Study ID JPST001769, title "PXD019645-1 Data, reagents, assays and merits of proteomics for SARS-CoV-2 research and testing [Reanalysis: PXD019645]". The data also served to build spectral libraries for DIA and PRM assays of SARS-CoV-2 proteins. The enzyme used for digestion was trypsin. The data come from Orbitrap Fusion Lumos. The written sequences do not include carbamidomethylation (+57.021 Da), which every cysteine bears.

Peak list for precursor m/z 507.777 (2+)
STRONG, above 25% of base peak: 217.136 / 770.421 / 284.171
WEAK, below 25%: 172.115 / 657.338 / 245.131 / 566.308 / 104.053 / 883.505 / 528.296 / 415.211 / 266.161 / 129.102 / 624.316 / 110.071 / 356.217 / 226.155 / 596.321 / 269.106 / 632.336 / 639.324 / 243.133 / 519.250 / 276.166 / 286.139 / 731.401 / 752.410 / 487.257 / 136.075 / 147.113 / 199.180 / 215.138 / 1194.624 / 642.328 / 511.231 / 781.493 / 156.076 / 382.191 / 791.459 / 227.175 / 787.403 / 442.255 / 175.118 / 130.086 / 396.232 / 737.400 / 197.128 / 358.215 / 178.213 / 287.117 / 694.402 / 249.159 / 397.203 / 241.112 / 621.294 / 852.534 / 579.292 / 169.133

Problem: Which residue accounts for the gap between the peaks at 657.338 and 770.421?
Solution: Peak-to-peak difference 113.083; matches leucine or isoleucine (L/I), residue mass 113.084.

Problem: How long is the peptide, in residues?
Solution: The peptide is 8 residues long.

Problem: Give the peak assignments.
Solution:
  147.113 y_1 +K
  284.171 y_2 +H
  415.211 y_3 +M
  528.296 y_4 +I
  657.338 y_5 +E
  770.421 y_6 +L
  883.505 y_7 +I
  442.255 y_7²⁺
  245.131 b_2 +MI
  358.215 b_3 +L
  487.257 b_4 +E
  129.102 y_1-H2O
  130.086 y_1-NH3
  266.161 y_2-H2O
  397.203 y_3-H2O
  639.324 y_5-H2O
  752.410 y_6-H2O
  217.136 a_2
  199.180 internal IL-CO
  215.138 internal LE-CO
  227.175 internal IL
  241.112 internal MH-CO
  243.133 internal LE
  269.106 internal MH
  356.217 internal ILE
  382.191 internal IMH
  511.231 internal EIMH
  104.053 immonium M
  110.071 immonium H

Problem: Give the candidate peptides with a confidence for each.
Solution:
#1 MILEIMHK 0.99

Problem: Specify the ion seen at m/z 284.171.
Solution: The ion at m/z 284.171 is y_2, corresponding to the last 2 residues (HK), charge 1+.

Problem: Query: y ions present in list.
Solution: y1, y2, y3, y4, y5, y6 and y7.

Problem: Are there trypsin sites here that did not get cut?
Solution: No site was missed.